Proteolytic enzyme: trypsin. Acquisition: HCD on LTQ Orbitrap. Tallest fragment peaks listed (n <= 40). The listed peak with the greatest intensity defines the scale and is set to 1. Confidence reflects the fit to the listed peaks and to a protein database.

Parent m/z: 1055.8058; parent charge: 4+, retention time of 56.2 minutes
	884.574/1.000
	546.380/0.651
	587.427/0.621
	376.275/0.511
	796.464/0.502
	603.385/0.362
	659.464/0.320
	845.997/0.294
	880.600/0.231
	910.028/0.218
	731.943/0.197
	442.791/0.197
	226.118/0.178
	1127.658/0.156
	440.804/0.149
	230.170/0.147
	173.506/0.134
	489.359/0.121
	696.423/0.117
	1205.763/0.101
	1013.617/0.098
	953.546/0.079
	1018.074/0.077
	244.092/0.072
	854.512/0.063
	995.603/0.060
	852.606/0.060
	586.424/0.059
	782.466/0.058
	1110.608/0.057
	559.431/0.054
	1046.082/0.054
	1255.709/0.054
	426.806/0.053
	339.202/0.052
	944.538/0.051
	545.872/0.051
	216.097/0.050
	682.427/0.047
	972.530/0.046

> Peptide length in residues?
A total of 32 residues.

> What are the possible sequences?
  (+229.16)-K(+229.16)PPVPLDWAEVQSQGEETNASDQQNEPQLGLK(+229.16), 99%

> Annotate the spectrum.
{"y6": 884.574, "y3": 546.380, "b1": 587.427, "y1": 376.275, "b10++": 796.464, "b7++": 603.385, "y4": 659.464, "b11++": 845.997, "b4": 880.600, "b12++": 910.028, "b9++": 731.943, "y6++": 442.791, "internal PQ": 226.118, "y8": 1127.658, "b4++": 440.804, "cleaved tag": 230.170, "y2": 489.359, "b8++": 696.423, "b7": 1205.763, "y7": 1013.617, "b13++": 953.546, "internal DQ": 244.092, "y7-H2O": 995.603, "a4": 852.606, "b16++": 1110.608, "a1": 559.431, "b15++": 1046.082, "y9": 1255.709, "internal PQL": 339.202, "b13-H2O++": 944.538, "b6++": 545.872, "internal QS": 216.097}

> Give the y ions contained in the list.
y1, y2, y3, y4, y6, y7, y8 and y9.

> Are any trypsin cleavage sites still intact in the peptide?
No missed cleavages.

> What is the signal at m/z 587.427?
The ion b1 gives the peak at m/z 587.427; it corresponds to the first residue (K), charge 1+.

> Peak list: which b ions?
b1, b4, b6, b7, b8, b9, b10, b11, b12, b13, b15 and b16.